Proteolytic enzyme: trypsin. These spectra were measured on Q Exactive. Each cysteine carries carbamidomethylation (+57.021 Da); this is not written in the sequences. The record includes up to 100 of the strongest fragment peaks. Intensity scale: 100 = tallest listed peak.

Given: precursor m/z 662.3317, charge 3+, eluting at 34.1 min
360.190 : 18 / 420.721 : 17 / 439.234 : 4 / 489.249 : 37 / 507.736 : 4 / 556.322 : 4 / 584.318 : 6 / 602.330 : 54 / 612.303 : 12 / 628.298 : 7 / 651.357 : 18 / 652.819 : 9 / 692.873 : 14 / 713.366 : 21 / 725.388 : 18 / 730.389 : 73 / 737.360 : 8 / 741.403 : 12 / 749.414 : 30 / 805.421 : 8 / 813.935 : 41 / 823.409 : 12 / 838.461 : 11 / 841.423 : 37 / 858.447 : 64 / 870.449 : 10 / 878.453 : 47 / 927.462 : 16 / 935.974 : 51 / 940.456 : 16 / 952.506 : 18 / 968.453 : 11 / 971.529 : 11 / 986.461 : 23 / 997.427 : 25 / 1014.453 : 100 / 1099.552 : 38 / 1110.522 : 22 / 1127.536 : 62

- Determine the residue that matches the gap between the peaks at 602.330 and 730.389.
  Gap: 128.059 | Match: glutamine (Q) | Residue mass: 128.059

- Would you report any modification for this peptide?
  The answer is yes: formylation on S2.

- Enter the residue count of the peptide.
  The peptide is 17 residues long.

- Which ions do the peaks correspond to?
  y4+ at 489.25 | y5+ at 602.33 | y6+ at 730.39 | y7+ at 858.45 | y8+ at 971.53 | y12++ at 692.87 | y13++ at 749.41 | y14++ at 813.94 | y15++ at 878.45 | y16++ at 935.97 | b9+ at 1014.45 | b9++ at 507.74 | b10+ at 1127.54 | b11++ at 628.30 | y5-H2O+ at 584.32 | y6-NH3+ at 713.37 | y7-NH3+ at 841.42 | y7-H2O++ at 420.72 | y14-NH3++ at 805.42 | y16-NH3++ at 927.46 | b9-NH3+ at 997.43 | b10-NH3+ at 1110.52 | a9+ at 986.46

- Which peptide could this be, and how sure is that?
  NS(+27.99)EELREGAIQQLENAR (0.90)

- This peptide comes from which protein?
  ATP synthase subunit b, chloroplastic (atpF, P56759), residues 66 to 82.

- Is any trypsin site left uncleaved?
  The sequence shows 1: after R6.

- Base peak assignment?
  What appears at m/z 1014.453 is b9+, namely the first 9 residues (NSEELREGA), charge 1+.